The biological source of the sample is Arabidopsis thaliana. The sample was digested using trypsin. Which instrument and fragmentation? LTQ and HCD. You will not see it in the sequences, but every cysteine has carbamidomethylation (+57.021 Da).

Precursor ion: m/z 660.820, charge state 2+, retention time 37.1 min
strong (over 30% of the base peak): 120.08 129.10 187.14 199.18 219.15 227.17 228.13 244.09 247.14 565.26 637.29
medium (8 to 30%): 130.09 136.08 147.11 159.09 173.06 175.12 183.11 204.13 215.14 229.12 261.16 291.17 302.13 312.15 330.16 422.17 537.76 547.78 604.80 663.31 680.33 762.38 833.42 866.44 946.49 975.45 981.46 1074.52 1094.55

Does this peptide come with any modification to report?
None.

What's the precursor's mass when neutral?
1319.625 Da, which is the difference m/z − 1.00728 multiplied by 2.

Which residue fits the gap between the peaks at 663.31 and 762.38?
Here the gap is 99.07, a match for valine (V) with its residue mass of 99.07.

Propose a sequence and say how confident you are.
1) DGAMLAVGALCDK	confident, 99%

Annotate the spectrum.
129.10,y1-18
130.09,y1-17
147.11,y1
173.06,b2
244.09,b3
422.17,y3
663.31,y6
762.38,y7
833.42,y8
946.49,y9

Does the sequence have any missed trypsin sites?
Zero.